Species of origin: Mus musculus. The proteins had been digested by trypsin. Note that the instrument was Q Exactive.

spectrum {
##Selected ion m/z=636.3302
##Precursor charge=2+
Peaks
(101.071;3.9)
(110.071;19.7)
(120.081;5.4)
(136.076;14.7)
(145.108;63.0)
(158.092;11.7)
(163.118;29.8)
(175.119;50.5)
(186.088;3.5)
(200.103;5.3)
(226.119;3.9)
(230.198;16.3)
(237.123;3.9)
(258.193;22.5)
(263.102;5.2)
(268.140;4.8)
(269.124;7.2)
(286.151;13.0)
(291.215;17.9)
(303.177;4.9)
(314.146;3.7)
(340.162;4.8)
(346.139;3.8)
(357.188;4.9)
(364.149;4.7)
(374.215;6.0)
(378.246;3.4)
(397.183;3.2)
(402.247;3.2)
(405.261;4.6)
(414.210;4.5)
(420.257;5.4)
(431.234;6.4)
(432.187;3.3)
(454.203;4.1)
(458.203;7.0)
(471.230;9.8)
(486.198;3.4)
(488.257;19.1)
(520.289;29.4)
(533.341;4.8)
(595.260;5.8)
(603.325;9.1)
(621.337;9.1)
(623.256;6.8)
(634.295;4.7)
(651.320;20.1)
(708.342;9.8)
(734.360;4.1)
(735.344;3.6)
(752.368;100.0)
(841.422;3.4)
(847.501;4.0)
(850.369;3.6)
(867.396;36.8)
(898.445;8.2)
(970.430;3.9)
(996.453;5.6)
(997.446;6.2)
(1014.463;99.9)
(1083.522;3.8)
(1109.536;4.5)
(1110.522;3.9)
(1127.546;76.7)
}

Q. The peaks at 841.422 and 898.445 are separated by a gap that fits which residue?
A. A gap of 57.023 fits glycine (G), residue mass 57.021.

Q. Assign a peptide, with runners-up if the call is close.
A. [iTRAQ4plex]-IFDTYGGAQR (secure, 99%)

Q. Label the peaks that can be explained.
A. 101.071: imm. Q; 120.081: imm. F; 136.076: imm. Y; 145.108: cleaved tag; 158.092: y1-NH3+; 175.119: y1+; 186.088: internal-GGA; 200.103: internal-AQ; 230.198: a1+; 258.193: b1+; 263.102: internal-FD; 286.151: y2-NH3+; 303.177: y2+; 314.146: internal-GGAQ; 346.139: internal-FDT-H2O; 357.188: y3-NH3+; 364.149: internal-FDT; 374.215: y3+; 405.261: b2+; 414.210: y4-NH3+; 431.234: y4+; 471.230: y5-NH3+; 488.257: y5+; 520.289: b3+; 603.325: b4-H2O+; 621.337: b4+; 634.295: y6-NH3+; 651.320: y6+; 734.360: y7-H2O+; 735.344: y7-NH3+; 752.368: y7+; 841.422: b6+; 850.369: y8-NH3+; 867.396: y8+; 898.445: b7+; 996.453: y9-H2O+; 997.446: y9-NH3+; 1014.463: y9+

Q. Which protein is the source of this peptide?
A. ELMO domain-containing protein 2 (Elmod2, Q8BGF6), residues 34 to 43.

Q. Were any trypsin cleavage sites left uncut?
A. It has none.